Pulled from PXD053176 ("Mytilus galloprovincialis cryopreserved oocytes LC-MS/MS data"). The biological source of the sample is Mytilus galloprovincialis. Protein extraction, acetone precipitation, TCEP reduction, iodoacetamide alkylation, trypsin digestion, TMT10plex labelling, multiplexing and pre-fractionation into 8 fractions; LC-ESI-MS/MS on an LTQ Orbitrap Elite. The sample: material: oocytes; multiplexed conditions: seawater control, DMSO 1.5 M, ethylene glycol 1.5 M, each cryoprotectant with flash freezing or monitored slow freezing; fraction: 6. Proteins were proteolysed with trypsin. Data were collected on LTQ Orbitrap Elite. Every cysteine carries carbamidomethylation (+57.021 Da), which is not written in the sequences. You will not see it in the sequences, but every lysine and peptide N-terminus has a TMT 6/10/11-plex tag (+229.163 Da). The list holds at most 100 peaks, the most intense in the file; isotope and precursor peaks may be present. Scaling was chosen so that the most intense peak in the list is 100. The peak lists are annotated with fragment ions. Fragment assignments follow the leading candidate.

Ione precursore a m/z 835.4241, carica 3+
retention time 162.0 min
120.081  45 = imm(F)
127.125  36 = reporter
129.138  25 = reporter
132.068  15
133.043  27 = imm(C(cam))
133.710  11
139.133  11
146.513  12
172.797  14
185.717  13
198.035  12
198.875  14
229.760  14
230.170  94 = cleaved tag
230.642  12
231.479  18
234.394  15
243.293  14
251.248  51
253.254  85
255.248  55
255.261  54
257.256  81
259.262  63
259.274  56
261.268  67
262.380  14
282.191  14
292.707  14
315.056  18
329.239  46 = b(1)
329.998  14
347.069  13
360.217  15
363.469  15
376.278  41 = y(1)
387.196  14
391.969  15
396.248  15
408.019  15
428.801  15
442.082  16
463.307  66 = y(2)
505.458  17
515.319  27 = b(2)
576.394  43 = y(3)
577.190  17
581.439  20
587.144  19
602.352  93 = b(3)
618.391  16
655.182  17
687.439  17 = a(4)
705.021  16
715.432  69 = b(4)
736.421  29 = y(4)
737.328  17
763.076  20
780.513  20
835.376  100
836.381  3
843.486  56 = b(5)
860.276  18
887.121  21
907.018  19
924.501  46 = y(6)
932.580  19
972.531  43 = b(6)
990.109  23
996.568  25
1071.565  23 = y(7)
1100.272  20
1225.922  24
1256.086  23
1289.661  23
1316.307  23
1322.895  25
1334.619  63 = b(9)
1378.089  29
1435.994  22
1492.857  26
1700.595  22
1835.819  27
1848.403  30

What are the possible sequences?
VWSIQECSDVFSTCLSK, 0.99

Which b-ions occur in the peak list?
b1, b2, b3, b4, b5, b6 and b9.

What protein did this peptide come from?
SUMO-activating enzyme subunit (MGAL_10B038959, A0A8B6ET84), residues 305 to 321.

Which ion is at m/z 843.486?
m/z 843.486 is identified as b(5), representing the first 5 residues (VWSIQ), charge 1+.